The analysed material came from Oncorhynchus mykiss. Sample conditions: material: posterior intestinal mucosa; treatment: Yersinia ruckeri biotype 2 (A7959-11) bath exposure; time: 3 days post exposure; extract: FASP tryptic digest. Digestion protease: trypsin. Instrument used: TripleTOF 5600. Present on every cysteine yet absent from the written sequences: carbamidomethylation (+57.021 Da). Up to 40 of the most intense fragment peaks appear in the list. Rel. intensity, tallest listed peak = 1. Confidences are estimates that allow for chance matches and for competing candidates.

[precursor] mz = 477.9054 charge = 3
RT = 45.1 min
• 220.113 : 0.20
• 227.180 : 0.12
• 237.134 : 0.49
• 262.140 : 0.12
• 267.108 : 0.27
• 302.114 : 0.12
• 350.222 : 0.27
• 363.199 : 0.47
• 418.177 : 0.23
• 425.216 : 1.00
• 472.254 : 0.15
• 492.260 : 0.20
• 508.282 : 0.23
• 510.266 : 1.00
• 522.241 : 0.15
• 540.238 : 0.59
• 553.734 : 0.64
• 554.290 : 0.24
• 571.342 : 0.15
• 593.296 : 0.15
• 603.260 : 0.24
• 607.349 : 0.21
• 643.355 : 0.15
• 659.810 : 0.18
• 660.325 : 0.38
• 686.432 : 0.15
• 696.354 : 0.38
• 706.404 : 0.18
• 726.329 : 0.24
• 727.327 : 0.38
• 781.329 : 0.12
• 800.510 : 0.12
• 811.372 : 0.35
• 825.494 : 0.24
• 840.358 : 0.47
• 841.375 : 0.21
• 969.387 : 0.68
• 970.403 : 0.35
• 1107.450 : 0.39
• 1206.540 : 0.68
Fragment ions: y_3 at 425.22, y_7 at 969.39, y_8++ at 553.73, y_4 at 540.24, y_6 at 840.36, y_9++ at 603.26, y_5 at 726.33, y_10++ at 659.81, y_4-H2O at 522.24
Peptide: IIVHENWDSYR
Match confidence: secure
Formula: C65H94N18O19 | Intensity explained: 32% | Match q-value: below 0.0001 | Observed mass: 1430.694 Da | Residues the ladder does not order: S9-R11